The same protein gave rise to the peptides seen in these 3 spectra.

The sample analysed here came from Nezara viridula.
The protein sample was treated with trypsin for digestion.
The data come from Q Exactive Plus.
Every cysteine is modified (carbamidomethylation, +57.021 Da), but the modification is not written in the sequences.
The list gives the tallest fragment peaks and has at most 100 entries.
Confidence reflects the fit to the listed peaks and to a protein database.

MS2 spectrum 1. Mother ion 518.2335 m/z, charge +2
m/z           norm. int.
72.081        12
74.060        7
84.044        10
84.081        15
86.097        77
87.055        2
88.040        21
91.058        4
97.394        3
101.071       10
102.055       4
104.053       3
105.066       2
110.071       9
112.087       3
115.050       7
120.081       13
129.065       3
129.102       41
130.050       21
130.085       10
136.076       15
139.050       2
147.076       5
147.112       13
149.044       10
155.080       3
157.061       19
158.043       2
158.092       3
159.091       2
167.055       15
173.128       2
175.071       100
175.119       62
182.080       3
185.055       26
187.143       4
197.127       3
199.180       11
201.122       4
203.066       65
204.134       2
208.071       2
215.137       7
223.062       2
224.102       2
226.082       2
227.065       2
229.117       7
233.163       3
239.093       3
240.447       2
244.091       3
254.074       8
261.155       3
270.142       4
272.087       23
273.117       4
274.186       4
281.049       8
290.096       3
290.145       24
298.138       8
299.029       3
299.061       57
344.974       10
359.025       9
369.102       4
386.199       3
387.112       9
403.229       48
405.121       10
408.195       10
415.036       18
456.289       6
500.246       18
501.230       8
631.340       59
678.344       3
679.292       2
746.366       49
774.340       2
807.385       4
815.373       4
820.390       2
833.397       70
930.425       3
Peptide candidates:
#1 DSSDLDLDR (99%)
Peak labels: 175.119 (y1); 290.145 (y2); 403.229 (y3); 631.340 (y5); 746.366 (y6); 833.397 (y7); 203.066 (b2); 290.096 (b3); 405.121 (b4); 158.092 (y1-NH3); 273.117 (y2-NH3); 386.199 (y3-NH3); 500.246 (y4-H2O); 501.230 (y4-NH3); 408.195 (y7-H2O++); 185.055 (b2-H2O); 272.087 (b3-H2O); 387.112 (b4-H2O); 88.040 (a1); 175.071 (a2); 201.122 (internal-DL-CO); 229.117 (internal-DL); 86.097 (immonium L/I); 112.087 (immonium R-NH3)

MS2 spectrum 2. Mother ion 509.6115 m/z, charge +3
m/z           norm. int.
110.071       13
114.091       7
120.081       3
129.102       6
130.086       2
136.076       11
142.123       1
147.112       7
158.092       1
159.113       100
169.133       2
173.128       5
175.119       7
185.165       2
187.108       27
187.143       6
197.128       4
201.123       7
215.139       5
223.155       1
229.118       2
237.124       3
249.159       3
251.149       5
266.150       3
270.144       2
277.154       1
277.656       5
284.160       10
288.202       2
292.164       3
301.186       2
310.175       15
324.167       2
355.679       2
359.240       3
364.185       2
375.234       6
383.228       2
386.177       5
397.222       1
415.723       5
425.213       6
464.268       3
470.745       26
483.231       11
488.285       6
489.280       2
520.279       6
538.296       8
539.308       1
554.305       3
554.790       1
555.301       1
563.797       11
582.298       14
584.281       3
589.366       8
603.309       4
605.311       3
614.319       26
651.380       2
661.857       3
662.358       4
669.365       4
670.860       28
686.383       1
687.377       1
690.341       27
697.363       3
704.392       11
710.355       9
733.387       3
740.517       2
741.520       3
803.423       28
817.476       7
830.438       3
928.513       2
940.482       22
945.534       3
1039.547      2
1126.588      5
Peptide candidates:
#1 SVITSVHLSDEALR (99%)
Peak labels: 175.119 (y1); 288.202 (y2); 359.240 (y3); 488.285 (y4); 603.309 (y5); 690.341 (y6); 803.423 (y7); 940.482 (y8); 470.745 (y8++); 1126.588 (y10); 563.797 (y10++); 614.319 (y11++); 670.860 (y12++); 187.108 (b2); 1039.547 (b10); 520.279 (b10++); 158.092 (y1-NH3); 554.790 (y10-H2O++); 605.311 (y11-H2O++); 661.857 (y12-H2O++); 383.228 (b4-H2O); 159.113 (a2); 173.128 (internal-LS-CO); 187.143 (internal-IT-CO); 197.128 (internal-IT-H2O); 201.123 (internal-LS); 215.139 (internal-IT); 223.155 (internal-HL-CO); 251.149 (internal-HL); 324.167 (internal-SVH); 425.213 (internal-TSVH); 110.071 (immonium H); 662.358 (y12-H2O++ M+1)

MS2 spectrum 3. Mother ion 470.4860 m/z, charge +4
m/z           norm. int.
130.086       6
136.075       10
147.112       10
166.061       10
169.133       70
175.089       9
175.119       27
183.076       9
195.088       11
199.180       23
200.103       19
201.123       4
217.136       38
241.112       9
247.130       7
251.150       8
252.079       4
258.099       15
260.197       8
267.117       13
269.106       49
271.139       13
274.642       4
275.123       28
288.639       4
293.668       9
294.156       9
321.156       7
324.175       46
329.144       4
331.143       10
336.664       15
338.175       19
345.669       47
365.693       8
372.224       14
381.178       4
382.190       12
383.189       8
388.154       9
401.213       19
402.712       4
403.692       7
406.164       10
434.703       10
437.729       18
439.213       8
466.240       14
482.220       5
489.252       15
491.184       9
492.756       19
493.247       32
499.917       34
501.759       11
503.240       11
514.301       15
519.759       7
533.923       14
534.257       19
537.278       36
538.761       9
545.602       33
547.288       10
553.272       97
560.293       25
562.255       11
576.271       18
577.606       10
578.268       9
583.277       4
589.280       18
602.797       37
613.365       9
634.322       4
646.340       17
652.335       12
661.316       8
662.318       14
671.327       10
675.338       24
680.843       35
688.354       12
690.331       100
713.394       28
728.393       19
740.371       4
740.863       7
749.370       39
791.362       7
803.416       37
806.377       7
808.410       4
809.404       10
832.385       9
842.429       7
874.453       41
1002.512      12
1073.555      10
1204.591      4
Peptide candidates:
#1 LMHHGVMAQALHSQYR (99%)
Peak labels: 175.119 (y1); 466.240 (y3); 553.272 (y4); 690.331 (y5); 345.669 (y5++); 803.416 (y6); 874.453 (y7); 437.729 (y7++); 1002.512 (y8); 501.759 (y8++); 1073.555 (y9); 537.278 (y9++); 1204.591 (y10); 602.797 (y10++); 652.335 (y11++); 680.843 (y12++); 749.370 (y13++); 499.917 (y13+++); 545.602 (y14+++); 589.280 (y15+++); 382.190 (b3); 576.271 (b5); 288.639 (b5++); 675.338 (b6); 338.175 (b6++); 806.377 (b7); 403.692 (b7++); 439.213 (b8++); 503.240 (b9++); 538.761 (b10++); 321.156 (y2-NH3); 336.664 (y5-H2O++); 492.756 (y8-H2O++); 493.247 (y8-NH3++); 740.371 (y13-H2O++); 740.863 (y13-NH3++); 217.136 (a2); 195.088 (internal-HG); 200.103 (internal-AQ); 241.112 (internal-MH-CO); 247.130 (internal-HH-CO); 251.150 (internal-LH); 269.106 (internal-MH); 271.139 (internal-AQA); 275.123 (internal-HH); 294.156 (internal-HGV); 331.143 (internal-MAQ); 406.164 (internal-MHH); 136.075 (immonium Y)
Another precursor seems to contribute: VNDVIPER, charge 2, m/z 471.26; its peaks: 329.144 (b3); 401.213 (y3); 514.301 (y4); 613.365 (y5); 728.393 (y6)

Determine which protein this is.
26S proteasome non-ATPase regulatory subunit 6 (NEZAVI_LOCUS14750, A0A9P0MTT0).

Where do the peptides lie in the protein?
LMHHGVMAQALHSQYR (235-250), SVITSVHLSDEALR (349-362), DSSDLDLDR (365-373).

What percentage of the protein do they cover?
Covered residues: 39/400 (10%).